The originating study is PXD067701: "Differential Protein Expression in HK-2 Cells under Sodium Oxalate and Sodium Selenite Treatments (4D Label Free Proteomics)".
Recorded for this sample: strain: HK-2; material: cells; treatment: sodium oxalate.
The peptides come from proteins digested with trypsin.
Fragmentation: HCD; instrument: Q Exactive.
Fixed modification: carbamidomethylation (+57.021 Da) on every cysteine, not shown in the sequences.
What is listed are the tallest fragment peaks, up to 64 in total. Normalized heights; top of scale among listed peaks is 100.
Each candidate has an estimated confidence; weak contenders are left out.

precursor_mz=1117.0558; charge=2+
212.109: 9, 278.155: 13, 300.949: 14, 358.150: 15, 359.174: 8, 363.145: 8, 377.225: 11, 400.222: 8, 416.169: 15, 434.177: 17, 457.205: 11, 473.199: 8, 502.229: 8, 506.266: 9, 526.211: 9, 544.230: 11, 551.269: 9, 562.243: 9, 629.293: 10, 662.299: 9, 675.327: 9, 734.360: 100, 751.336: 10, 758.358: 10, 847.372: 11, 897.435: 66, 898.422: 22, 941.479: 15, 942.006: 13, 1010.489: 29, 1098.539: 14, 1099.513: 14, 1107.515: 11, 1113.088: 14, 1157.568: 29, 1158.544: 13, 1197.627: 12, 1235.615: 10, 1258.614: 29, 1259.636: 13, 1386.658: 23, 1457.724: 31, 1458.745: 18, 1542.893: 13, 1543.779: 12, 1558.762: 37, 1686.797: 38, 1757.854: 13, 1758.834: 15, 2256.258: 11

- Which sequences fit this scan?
  ISGSMAGATAQTFIYPMEVMK (prob. 0.99)

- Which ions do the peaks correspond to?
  {"y2+": 278.16, "y3+": 377.23, "y4+": 506.27, "y6+": 734.36, "y7+": 897.44, "y8+": 1010.49, "y9+": 1157.57, "y10+": 1258.61, "y11+": 1386.66, "y12+": 1457.72, "y13+": 1558.76, "y15+": 1686.80, "y16+": 1757.85, "b9-H2O+": 758.36}

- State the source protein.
  Mitochondrial adenyl nucleotide antiporter SLC25A24 (SLC25A24, Q6NUK1), residues 293 to 313.

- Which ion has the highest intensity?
  The m/z 734.360 peak is y6+, meaning the last 6 residues (PMEVMK), charge 1+.